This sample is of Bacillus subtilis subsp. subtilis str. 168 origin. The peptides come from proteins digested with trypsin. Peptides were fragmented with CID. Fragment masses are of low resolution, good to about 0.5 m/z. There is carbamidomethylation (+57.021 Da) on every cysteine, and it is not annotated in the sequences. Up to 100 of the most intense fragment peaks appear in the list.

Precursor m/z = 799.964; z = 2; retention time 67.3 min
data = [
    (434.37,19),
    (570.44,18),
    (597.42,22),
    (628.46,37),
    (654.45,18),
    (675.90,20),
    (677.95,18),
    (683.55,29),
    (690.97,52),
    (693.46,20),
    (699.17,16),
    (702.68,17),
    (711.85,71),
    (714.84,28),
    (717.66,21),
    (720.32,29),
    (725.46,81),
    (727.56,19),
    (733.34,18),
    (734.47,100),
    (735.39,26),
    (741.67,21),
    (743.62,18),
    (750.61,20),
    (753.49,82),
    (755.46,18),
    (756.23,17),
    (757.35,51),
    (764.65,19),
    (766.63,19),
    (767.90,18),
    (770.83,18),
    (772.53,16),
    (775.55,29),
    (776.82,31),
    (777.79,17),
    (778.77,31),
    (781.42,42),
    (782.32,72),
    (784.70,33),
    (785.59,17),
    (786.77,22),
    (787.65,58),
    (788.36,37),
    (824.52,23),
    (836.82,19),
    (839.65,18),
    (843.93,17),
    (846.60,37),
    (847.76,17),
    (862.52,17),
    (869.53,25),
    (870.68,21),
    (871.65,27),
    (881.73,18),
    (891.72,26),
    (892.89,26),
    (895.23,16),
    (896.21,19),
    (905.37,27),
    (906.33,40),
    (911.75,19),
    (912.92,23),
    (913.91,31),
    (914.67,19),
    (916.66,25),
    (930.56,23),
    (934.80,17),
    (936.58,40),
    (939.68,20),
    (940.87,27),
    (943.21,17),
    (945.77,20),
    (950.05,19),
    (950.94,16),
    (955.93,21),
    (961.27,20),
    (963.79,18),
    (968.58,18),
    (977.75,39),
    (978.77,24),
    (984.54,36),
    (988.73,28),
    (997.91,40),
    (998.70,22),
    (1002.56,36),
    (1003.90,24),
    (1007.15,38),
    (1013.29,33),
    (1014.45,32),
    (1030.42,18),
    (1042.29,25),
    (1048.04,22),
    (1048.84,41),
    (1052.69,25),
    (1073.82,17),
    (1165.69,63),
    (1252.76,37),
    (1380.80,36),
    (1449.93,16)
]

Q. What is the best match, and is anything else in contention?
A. AVLELAGVADILSKSL [99%]

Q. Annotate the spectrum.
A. y4 = 434.37; y7 = 775.55; y8 = 846.60; y10 = 1002.56; y15^2 = 764.65; b6 = 597.42; b7 = 654.45; b8 = 753.49; b9 = 824.52; b10 = 939.68; b11 = 1052.69; b12 = 1165.69; b13 = 1252.76; b14 = 1380.80; b14^2 = 690.97; b15^2 = 734.47; b15-H2O = 1449.93; y8 isotope = 847.76